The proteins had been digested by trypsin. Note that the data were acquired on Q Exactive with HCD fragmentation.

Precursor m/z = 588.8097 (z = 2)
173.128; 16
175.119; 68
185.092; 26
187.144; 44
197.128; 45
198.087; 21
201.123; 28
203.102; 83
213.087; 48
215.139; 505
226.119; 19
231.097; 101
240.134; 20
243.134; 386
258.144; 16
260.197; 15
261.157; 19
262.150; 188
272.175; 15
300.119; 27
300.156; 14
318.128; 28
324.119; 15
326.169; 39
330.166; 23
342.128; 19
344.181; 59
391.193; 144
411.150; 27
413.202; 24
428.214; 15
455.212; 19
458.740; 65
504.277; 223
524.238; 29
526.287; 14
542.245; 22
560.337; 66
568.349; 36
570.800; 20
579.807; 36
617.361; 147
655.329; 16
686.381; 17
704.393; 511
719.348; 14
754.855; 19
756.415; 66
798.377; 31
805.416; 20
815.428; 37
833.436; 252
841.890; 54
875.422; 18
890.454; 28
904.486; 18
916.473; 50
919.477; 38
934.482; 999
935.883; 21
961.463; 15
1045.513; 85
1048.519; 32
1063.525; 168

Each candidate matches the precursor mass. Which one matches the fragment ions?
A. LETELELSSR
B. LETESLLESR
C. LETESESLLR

B. How many b and y ions match? 8 for A, 11 for B and 8 for C.

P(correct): 0.99
Ion assignments:
173.128	int(SL-CO)
175.119	y1+
201.123	int(SL)
203.102	int(ET-CO)
213.087	int(ET-H2O)
215.139	a2+
231.097	int(ET)
243.134	b2+
262.150	y2+
300.119	int(TES-H2O)
318.128	int(TES)
326.169	b3-H2O+
330.166	int(ESL)
344.181	b3+
391.193	y3+
455.212	b4-H2O+
458.740	y8-H2O++
504.277	y4+
542.245	b5-H2O+
579.807	p-H2O++
617.361	y5+
655.329	b6-H2O+
686.381	y6-H2O+
704.393	y6+
815.428	y7-H2O+
833.436	y7+
916.473	y8-H2O+
934.482	y8+
1045.513	y9-H2O+
1063.525	y9+